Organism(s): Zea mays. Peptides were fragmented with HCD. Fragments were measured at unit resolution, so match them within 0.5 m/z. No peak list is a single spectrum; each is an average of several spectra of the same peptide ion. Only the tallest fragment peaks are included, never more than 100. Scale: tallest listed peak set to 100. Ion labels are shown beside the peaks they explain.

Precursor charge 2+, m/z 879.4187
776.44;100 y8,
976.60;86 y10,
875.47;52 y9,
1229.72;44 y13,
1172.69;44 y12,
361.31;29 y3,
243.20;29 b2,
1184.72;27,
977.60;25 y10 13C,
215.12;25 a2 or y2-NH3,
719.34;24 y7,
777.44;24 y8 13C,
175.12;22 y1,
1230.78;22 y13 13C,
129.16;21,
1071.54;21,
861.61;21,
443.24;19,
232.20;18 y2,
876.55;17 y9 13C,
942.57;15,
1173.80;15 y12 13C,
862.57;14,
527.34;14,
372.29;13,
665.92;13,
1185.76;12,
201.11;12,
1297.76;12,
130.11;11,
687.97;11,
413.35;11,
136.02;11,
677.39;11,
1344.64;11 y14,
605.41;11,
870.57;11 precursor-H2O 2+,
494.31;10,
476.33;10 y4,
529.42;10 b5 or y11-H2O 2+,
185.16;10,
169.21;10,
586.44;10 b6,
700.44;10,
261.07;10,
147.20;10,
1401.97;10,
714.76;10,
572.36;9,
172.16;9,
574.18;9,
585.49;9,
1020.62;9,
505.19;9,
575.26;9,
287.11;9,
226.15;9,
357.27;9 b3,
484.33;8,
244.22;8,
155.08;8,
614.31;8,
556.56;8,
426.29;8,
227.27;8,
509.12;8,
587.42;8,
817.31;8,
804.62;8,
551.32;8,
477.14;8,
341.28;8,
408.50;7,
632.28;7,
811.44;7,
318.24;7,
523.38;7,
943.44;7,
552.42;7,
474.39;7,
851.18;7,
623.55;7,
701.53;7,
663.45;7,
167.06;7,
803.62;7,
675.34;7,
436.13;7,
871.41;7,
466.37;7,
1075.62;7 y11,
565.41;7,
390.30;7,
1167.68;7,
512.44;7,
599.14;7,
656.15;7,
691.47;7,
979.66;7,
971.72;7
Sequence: LENGDGPVTVGGSVDEGR
Match confidence: high
Modifications: none; Explained intensity: 46%; Cleavages seen: 14 of 17